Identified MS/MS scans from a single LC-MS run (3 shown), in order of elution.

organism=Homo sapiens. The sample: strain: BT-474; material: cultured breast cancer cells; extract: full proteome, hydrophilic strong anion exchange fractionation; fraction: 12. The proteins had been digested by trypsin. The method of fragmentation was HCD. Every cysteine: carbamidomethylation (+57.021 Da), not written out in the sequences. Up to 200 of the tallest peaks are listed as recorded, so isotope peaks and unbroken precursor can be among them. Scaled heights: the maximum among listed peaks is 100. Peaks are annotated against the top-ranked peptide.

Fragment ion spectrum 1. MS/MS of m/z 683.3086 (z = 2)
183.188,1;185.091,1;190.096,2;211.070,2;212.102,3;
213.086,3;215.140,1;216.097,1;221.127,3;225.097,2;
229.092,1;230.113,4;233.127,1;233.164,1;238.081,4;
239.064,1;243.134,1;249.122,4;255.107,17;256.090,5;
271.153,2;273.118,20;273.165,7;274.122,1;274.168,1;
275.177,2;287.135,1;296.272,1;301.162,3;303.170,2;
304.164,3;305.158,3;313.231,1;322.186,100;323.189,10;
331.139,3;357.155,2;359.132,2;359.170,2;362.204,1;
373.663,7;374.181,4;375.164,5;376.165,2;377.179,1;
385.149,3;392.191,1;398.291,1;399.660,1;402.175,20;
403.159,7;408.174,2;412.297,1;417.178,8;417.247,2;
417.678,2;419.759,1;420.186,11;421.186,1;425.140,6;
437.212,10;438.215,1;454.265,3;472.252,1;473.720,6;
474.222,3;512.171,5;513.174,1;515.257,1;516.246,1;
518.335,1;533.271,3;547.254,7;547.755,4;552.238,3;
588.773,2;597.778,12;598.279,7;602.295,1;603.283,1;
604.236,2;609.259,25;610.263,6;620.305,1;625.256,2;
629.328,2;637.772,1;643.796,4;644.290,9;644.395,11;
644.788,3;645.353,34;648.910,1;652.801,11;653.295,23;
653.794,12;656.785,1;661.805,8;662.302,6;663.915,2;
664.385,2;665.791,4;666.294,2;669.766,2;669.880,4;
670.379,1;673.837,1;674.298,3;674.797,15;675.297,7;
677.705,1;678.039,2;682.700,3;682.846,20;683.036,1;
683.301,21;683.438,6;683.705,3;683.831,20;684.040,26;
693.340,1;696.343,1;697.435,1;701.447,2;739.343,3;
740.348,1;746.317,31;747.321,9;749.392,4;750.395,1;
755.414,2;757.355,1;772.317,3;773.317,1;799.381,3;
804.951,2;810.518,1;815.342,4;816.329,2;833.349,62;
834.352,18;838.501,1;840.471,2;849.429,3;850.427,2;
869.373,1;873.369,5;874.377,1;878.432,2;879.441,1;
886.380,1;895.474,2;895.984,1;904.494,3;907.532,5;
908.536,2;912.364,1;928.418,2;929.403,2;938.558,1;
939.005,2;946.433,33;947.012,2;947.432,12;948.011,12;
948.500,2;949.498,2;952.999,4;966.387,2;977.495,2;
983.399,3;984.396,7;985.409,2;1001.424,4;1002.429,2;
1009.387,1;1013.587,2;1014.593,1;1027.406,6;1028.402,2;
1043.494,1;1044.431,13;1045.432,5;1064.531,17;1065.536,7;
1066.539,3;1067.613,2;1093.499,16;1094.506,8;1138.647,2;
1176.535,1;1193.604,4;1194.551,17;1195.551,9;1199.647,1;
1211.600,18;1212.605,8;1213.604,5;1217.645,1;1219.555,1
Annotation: y(2) +FR at 322.186 | y(3) +D at 437.212 | y(4) +D at 552.238 | y(5) +G at 609.259 | y(6) +H at 746.317 | y(6)++ at 373.663 | y(7) +S at 833.349 | y(7)++ at 417.178 | y(8) +L at 946.433 | y(8)++ at 473.720 | y(9) +F at 1093.499 | y(9)++ at 547.254 | y(10) +T at 1194.551 | y(10)++ at 597.778 | b(2) +[Carbamyl]-QT at 273.118 | b(3) +F at 420.186 | b(4) +L at 533.271 | b(5) +S at 620.305 | b(6) +H at 757.355 | b(8) +GD at 929.403 | b(9) +D at 1044.431 | y(2)-NH3 at 305.158 | y(7)-H2O at 815.342 | y(7)-NH3 at 816.329 | y(7)-H2O++ at 408.174 | y(8)-H2O at 928.418 | y(10)-H2O at 1176.535 | y(10)-H2O++ at 588.773 | b(2)-H2O at 255.107 | b(2)-NH3 at 256.090 | b(3)-H2O at 402.175 | b(3)-NH3 at 403.159 | b(4)-H2O at 515.257 | b(4)-NH3 at 516.246 | b(5)-H2O at 602.295 | b(6)-H2O at 739.343 | b(9)-NH3 at 1027.406 | a(3) at 392.191 | p-H2O++ at 674.298 | p-NH3++ at 674.797 | internal TF-CO at 221.127 | internal SH at 225.097 | internal TF at 249.122 | internal TFL at 362.204 | internal HGDD at 425.140 | b(2) isotope at 274.122 | y(2) isotope at 323.189 | y(7)++ isotope at 417.678 | b(3) isotope at 421.186 | y(3) isotope at 438.215 | y(8)++ isotope at 474.222 | y(9)++ isotope at 547.755 | y(10)++ isotope at 598.279 | y(5) isotope at 610.263 | p-NH3++ isotope at 675.297 | b(6)-H2O isotope at 740.348 | y(6) isotope at 747.321 | y(7) isotope at 834.352 | y(8) isotope at 947.432 | b(9)-NH3 isotope at 1028.402 | b(9) isotope at 1045.432 | y(9) isotope at 1094.506 | y(10) isotope at 1195.551
Assignment: [Carbamyl]-QTFLSHGDDFR, 99%
Mods: carbamylation on the N-terminus; Protein: Protein FAM83H (FAM83H, Q6ZRV2); Location: 432-442; Protein's organism: Homo sapiens; Precursor neutral mass: 1364.603 Da; Order not shown by the fragments: F10-R11

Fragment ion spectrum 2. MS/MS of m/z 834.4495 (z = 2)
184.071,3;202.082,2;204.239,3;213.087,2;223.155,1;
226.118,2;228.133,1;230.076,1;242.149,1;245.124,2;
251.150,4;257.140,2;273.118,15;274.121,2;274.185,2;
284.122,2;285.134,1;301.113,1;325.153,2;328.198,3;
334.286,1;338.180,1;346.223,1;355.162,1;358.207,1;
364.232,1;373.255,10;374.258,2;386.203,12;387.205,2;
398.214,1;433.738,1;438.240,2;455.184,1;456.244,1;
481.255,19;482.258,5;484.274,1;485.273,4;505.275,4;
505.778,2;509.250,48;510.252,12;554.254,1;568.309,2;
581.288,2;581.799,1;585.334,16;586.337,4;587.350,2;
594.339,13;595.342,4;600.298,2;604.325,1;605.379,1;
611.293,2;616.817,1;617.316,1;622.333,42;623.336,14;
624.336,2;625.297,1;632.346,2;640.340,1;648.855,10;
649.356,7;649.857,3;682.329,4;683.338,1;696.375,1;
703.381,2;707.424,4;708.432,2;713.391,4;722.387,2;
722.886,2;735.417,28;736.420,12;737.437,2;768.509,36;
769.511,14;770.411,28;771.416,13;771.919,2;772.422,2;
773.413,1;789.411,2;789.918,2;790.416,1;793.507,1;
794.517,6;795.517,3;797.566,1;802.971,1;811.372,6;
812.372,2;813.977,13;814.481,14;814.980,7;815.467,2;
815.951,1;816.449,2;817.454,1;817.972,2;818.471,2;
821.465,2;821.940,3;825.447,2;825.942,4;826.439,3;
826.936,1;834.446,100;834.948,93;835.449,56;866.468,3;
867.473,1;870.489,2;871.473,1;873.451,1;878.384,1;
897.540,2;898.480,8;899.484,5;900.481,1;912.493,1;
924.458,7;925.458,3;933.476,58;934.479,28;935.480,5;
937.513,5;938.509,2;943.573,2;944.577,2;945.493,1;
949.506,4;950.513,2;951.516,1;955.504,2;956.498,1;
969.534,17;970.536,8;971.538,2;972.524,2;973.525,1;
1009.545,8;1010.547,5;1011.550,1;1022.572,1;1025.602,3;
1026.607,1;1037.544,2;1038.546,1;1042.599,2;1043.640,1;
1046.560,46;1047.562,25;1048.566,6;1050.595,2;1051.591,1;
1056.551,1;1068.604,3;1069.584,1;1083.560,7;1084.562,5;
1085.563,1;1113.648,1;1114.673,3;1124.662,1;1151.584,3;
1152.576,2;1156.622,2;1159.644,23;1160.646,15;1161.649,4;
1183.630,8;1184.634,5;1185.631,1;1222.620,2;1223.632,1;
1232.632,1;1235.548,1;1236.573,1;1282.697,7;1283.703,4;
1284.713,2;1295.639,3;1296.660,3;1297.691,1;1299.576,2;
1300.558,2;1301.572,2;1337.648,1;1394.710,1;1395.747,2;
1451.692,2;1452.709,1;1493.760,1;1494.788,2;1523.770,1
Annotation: y(2) +VR at 274.185 | y(3) +V at 373.255 | y(5) +PD at 585.334 | y(6) +Q at 713.391 | y(7) +G at 770.411 | y(8) +Y at 933.476 | y(9) +I at 1046.560 | y(10) +L at 1159.644 | y(11)++ +H at 648.855 | y(12)++ +F at 722.387 | b(4) at 509.250 | b(5) +L at 622.333 | b(6) +I at 735.417 | b(7) +Y at 898.480 | b(8) +G at 955.504 | b(9) +Q at 1083.560 | b(11) +PD at 1295.639 | b(12) +V at 1394.710 | y(5)-NH3 at 568.309 | y(11)-NH3++ at 640.340 | b(3)-NH3 at 355.162 | b(5)-H2O at 604.325 | b(10)-H2O++ at 581.799 | a(4) at 481.255 | a(5) at 594.339 | a(6) at 707.424 | a(7) at 870.489 | p-H2O++ at 825.447 | p++ at 834.446 | internal PD at 213.087 | internal HL-CO at 223.155 | internal QP at 226.118 | internal HL at 251.150 | internal FH-CO at 257.140 | internal FH at 285.134 | internal HLI at 364.232 | y(3) isotope at 374.258 | a(4) isotope at 482.258 | b(4) isotope at 510.252 | y(5) isotope at 586.337 | a(5) isotope at 595.342 | b(5) isotope at 623.336 | b(5) 2nd isotope at 624.336 | y(11)++ isotope at 649.356 | y(11)++ 2nd isotope at 649.857 | a(6) isotope at 708.432 | y(12)++ isotope at 722.886 | b(6) isotope at 736.420 | y(7) isotope at 771.416 | y(7) 2nd isotope at 772.422 | p-H2O++ isotope at 825.942 | p-H2O++ 2nd isotope at 826.439 | p-H2O++ 3rd isotope at 826.936 | p++ isotope at 834.948 | p++ 2nd isotope at 835.449 | b(7) isotope at 899.484 | b(7) 2nd isotope at 900.481 | y(8) isotope at 934.479 | y(8) 2nd isotope at 935.480 | y(9) isotope at 1047.562 | y(9) 2nd isotope at 1048.566 | b(9) isotope at 1084.562 | b(9) 2nd isotope at 1085.563 | y(10) isotope at 1160.646 | y(10) 2nd isotope at 1161.649
Assignment: [Gln->pyro-Glu]-QLFHLIYGQPDVVR, 99%
Mods: cyclisation to pyroglutamate on the N-terminus; Protein: Neurobeachin-like protein 2 (NBEAL2, Q6ZNJ1); Location: 1263-1276; Protein's organism: Homo sapiens; Precursor neutral mass: 1666.884 Da; Order not shown by the fragments: Q1-L2, P10-D11, V13-R14

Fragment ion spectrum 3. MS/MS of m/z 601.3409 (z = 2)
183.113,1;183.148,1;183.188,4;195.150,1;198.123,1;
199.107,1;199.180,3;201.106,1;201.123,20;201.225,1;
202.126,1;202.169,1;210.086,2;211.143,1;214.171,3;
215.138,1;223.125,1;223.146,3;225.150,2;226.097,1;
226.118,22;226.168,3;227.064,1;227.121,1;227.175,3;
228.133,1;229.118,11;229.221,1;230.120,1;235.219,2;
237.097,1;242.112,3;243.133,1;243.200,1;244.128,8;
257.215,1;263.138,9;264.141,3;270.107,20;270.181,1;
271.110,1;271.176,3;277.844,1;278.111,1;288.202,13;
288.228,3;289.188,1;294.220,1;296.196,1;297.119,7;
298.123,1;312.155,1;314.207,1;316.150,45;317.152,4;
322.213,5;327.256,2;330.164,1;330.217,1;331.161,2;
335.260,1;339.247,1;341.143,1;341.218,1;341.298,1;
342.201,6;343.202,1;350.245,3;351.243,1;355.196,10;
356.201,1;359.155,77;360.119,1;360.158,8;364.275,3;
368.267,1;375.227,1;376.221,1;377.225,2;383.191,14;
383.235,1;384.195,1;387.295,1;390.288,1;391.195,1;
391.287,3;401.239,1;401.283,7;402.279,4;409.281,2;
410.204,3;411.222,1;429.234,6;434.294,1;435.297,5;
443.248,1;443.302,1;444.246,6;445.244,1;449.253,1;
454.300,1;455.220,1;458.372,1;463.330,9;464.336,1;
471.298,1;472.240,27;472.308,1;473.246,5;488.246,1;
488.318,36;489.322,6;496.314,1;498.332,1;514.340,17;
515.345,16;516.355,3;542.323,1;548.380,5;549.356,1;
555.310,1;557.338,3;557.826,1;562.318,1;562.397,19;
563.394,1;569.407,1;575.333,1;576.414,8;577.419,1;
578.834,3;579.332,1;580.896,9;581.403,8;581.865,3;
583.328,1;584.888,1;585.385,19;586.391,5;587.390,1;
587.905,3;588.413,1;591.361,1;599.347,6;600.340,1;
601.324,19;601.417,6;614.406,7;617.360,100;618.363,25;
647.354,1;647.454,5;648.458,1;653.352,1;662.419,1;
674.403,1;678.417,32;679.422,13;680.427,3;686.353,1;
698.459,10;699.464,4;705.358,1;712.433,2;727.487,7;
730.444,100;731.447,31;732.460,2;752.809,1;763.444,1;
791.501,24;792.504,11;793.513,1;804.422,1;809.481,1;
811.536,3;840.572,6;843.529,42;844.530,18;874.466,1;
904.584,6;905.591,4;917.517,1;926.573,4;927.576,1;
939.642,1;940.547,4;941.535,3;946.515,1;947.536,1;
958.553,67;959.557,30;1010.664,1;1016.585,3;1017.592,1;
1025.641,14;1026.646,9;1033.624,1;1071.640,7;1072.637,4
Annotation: y(2) +LR at 288.202 | y(3) +L at 401.283 | y(4) +S at 488.318 | y(5) +E at 617.360 | y(6) +I at 730.444 | y(7) +L at 843.529 | y(8) +D at 958.553 | y(9) +L at 1071.640 | b(2) +[Carbamyl]-SL at 244.128 | b(3) +D at 359.155 | b(4) +L at 472.240 | y(2)-NH3 at 271.176 | y(5)-H2O at 599.347 | y(6)-H2O at 712.433 | y(8)-H2O at 940.547 | y(8)-NH3 at 941.535 | b(2)-H2O at 226.118 | b(3)-H2O at 341.143 | a(3) at 331.161 | a(4) at 444.246 | internal SL-H2O at 183.113 | internal LI-CO at 199.180 | internal SL at 201.123 | internal IE-CO at 215.138 | internal LI at 227.175 | internal LD at 229.118 | internal IE at 243.133 | internal SLL-H2O at 296.196 | internal IES-H2O at 312.155 | internal SLL at 314.207 | internal IES at 330.164 | internal LDL at 342.201 | internal LIES at 443.248 | internal SL isotope at 202.126 | b(2)-H2O isotope at 227.121 | internal LD isotope at 230.120 | internal LDL isotope at 343.202 | b(3) isotope at 360.158 | b(4) isotope at 473.246 | y(4) isotope at 489.322 | y(5) isotope at 618.363 | y(6) isotope at 731.447 | y(7) isotope at 844.530 | y(8) isotope at 959.557 | y(9) isotope at 1072.637
Assignment: [Carbamyl]-SLDLIESLLR, 99%
Mods: carbamylation on the N-terminus; Protein: CCR4-NOT transcription complex subunit 1 (CNOT1, A5YKK6); Location: 450-459; Protein's organism: Homo sapiens; Precursor neutral mass: 1200.667 Da; Order not shown by the fragments: L9-R10